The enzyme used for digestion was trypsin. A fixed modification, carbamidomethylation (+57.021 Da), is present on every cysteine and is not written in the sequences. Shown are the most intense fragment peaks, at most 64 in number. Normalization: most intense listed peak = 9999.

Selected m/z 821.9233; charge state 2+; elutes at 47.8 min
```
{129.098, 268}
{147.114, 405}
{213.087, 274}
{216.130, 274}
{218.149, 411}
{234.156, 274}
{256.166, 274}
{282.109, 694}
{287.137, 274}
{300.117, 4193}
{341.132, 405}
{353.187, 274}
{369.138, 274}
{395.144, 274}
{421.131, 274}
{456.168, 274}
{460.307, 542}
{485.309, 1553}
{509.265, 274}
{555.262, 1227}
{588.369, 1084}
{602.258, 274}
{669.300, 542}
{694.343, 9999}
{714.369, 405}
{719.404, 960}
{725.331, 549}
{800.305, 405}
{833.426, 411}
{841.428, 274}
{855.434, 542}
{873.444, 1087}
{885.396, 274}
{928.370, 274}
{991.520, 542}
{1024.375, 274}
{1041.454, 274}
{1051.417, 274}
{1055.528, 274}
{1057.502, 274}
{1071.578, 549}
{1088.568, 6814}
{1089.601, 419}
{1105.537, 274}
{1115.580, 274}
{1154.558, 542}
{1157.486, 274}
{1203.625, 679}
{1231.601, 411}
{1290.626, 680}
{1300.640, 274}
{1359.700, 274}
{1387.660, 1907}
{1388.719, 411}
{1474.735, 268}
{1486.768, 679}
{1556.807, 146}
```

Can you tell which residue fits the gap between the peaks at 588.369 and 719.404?
Observed difference: 131.035. Matching residue: methionine (M). Residue mass: 131.040.

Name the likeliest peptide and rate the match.
VGVPSDPSANMGALISK - high

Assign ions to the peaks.
694.34	y_14^2
1088.57	y_11
300.12	internal PSD
588.37	y_6
719.40	y_7
282.11	internal PSD-H2O
1290.63	y_13
1203.63	y_12
1486.77	y_15
460.31	y_4
991.52	y_10
147.11	y_1
213.09	internal DP
256.17	b_3

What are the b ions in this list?
b3.

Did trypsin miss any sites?
None were missed.